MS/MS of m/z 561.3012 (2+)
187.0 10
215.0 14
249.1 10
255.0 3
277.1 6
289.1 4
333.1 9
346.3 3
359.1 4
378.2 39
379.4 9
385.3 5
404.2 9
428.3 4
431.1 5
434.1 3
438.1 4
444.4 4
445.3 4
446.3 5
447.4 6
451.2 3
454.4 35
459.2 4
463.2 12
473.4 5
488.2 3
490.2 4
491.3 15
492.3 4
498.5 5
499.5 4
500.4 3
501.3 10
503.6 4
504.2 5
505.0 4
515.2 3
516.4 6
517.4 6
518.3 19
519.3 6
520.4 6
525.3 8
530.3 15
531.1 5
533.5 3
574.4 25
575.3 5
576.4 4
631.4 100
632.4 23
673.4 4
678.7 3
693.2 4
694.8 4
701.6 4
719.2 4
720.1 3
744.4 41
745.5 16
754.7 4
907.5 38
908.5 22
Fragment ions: y2 = 289.1, y3 = 404.2, y4 = 517.4, y5 = 574.4, y6 = 631.4, y7 = 744.4, y8 = 907.5, y8++ = 454.4, b2 = 215.0, b3 = 378.2, b4 = 491.3, b4-H2O = 473.4, b5-H2O = 530.3, a4 = 463.2, b3 iso1 = 379.4, b4 iso1 = 492.3, b5-H2O iso1 = 531.1, y5 iso1 = 575.3, y6 iso1 = 632.4, y7 iso1 = 745.5, y8 iso1 = 908.5
First choice: TLYIGGLDNR - 99%
Molecular formula: C49H80N14O16
Explained intensity: 67%
Observed mass: 1120.588 Da

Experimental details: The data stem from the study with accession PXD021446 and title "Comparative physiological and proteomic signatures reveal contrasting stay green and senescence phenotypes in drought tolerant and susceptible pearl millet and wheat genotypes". The study covers Triticum aestivum and [Pennisetum] glaucum subsp. monodii. Protein cleavage by trypsin. Fragmentation was carried out by CID, with LTQ Orbitrap Elite as the instrument. The fragment scans are low resolution (about ±0.5 m/z).